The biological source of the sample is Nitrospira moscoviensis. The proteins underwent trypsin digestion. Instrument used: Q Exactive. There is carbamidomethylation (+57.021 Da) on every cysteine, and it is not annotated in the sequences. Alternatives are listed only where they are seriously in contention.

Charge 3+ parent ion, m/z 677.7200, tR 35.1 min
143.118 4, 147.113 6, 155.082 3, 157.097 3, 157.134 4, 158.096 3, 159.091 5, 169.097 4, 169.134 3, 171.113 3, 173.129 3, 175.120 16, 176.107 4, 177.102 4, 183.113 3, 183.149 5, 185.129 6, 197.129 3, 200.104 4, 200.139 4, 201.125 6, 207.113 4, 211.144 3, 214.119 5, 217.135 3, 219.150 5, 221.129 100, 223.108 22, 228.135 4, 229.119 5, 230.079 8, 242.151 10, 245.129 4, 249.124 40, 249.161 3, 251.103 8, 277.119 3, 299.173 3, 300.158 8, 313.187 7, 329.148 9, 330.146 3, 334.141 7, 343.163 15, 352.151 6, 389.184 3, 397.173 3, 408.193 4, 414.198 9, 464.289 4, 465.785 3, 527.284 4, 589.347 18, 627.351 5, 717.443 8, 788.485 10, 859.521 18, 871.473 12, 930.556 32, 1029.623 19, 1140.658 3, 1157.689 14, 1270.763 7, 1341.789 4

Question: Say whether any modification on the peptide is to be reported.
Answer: None to report.

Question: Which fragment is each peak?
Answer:
y1 +R 175.120
y5 589.347
y6 +K 717.443
y7 +A 788.485
y8 +A 859.521
y9 +A 930.556
y9 2+ 465.785
y10 +V 1029.623
y11 +Q 1157.689
y12 +L 1270.763
y13 +A 1341.789
b2 +TF 249.124
y11-NH3 1140.658
a2 221.129
internal VA-CO 143.118
internal LA-CO 157.134
internal PA 169.097
internal VA 171.113
internal LA 185.129
internal AK 200.139
internal DL-CO 201.125
internal VN 214.119
internal QV 228.135
internal DL 229.119
internal ND 230.079
internal LQ 242.151
internal QVA 299.173
internal DLA 300.158
internal ALQ 313.187
internal VND 329.148
internal NDL 343.163
internal NDLA 414.198

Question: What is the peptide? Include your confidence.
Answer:
#1 TFVNDLALQVAAAKPAFVR [near certain, 99%]

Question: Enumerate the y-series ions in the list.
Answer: y1, y5, y6, y7, y8, y9, y10, y11, y12 and y13.

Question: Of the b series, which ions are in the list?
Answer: b2.